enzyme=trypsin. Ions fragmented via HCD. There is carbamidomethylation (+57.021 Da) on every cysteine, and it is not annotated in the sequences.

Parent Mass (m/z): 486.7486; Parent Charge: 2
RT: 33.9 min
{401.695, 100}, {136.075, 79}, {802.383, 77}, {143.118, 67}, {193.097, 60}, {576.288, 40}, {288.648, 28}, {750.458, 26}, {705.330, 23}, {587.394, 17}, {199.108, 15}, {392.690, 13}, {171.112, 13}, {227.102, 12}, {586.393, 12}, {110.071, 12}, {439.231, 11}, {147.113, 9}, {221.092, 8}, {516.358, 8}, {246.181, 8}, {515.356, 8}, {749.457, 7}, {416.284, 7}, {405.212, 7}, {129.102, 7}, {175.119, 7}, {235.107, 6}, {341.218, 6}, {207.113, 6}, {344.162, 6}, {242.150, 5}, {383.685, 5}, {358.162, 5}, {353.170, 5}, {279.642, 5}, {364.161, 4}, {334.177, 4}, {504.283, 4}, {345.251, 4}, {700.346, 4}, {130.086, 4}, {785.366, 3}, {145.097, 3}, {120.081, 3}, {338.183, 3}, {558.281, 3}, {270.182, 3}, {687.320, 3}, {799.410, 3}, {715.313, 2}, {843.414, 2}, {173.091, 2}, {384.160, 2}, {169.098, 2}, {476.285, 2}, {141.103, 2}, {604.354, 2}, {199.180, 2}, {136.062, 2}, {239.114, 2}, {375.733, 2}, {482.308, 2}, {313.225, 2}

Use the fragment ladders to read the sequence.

From precursor m/z 486.7486 and charge 2+, the neutral mass comes to 971.483 Da.

Reading from the C-terminal end, the y series starts at water plus a proton (19.018):
y1 175.119: +156.101 = R
y2 338.183: +163.064 = Y
y3 439.231: +101.048 = T
y4 576.288: +137.057 = H
y5 705.330: +129.042 = E
y6 802.383: +97.053 = P
Mass difference, last y ion to MH+: 170.11 = a gap that could be A + V, or G + L/I

Result: {170.11}PEHTYR, incomplete where a mass is shown.

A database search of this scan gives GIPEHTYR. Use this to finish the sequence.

170.11 Da is GI, whose residues add up to 170.106.
Calculated mass 971.482 Da; observed 971.483 Da.

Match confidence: 0.99
Peak identities:
mz,ion
110.071,H immonium
136.075,Y immonium
143.118,a2
171.112,b2
175.119,y1
199.108,PE-CO internal
227.102,PE internal
239.114,HT internal
279.642,y4-H2O^2+
288.648,y4^2+
338.183,y2
344.162,y5-H2O^2+
353.170,y5^2+
364.161,PEH internal
392.690,y6-H2O^2+
401.695,y6^2+
439.231,y3
558.281,y4-H2O
576.288,y4
687.320,y5-H2O
705.330,y5
802.383,y6